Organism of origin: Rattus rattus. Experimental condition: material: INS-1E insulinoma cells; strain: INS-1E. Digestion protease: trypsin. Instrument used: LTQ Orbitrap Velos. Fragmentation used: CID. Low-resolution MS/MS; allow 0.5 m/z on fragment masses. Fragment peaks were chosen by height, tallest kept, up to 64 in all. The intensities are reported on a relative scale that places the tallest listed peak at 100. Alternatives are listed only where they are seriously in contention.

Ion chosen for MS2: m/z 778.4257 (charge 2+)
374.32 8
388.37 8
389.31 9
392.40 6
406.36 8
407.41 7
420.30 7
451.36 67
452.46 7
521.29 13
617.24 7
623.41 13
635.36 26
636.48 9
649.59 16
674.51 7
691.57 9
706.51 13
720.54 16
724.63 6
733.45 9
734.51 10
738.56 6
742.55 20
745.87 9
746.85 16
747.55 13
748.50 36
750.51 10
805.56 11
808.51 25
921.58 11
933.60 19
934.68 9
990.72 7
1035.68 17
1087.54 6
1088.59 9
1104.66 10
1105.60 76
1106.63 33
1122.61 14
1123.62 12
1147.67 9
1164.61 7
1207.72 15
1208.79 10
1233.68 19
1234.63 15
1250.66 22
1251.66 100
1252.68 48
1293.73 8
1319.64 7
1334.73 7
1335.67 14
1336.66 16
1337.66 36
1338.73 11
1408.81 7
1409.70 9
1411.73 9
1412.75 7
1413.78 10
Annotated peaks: {"451.36": "y1", "623.41": "y3", "808.51": "y5", "921.58": "y6", "1035.68": "y7", "1164.61": "y8", "392.40": "b1", "521.29": "b2", "635.36": "b3", "748.50": "b4", "805.56": "b5", "933.60": "b6", "990.72": "b7", "1105.60": "b8", "733.45": "y4-H2O", "1147.67": "y8-NH3", "617.24": "b3-H2O", "1087.54": "b8-H2O", "1088.59": "b8-NH3", "452.46": "y1 isotope", "636.48": "b3 isotope", "934.68": "b6 isotope", "1106.63": "b8 isotope"}
Best hit: [iTRAQ8plex]-SENLGQGDK[iTRAQ8plex]
Chance of being right: 0.99
PTMs: an iTRAQ 8-plex tag on the N-terminus and an iTRAQ 8-plex tag on K9
Chemical formula: C51[13C]14H110N18[15N]2O23
Theoretical neutral mass: 1554.8463 Da
Matched intensity: 42%
Cleavages seen: 8 of 8
Measured neutral mass: 1554.837 Da
Residues whose order the peaks leave open: none